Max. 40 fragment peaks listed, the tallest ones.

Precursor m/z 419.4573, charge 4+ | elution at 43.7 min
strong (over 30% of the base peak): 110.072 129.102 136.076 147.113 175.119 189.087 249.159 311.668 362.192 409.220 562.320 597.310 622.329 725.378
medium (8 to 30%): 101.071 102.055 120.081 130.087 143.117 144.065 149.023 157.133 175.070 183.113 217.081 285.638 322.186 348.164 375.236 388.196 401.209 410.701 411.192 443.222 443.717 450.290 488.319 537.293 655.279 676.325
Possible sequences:
1. EYHSVGVQVEDEKR: 0.60
2. other: 0.40
Neutral mass: 1673.800 Da
Peak labels:
y1	175.12
y5	676.33
y6^2+	388.20
y7-H2O^2+	443.22
y7-NH3^2+	443.72
b6-H2O	655.28
a1	102.06
Q immonium	101.07
H immonium	110.07
Y immonium	136.08

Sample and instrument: Source organism: Mus musculus. Experimental condition: genotype: wild type; material: forebrain; extract: integral membrane fraction (carbonate-extracted); time: adult. Protein cleavage by trypsin.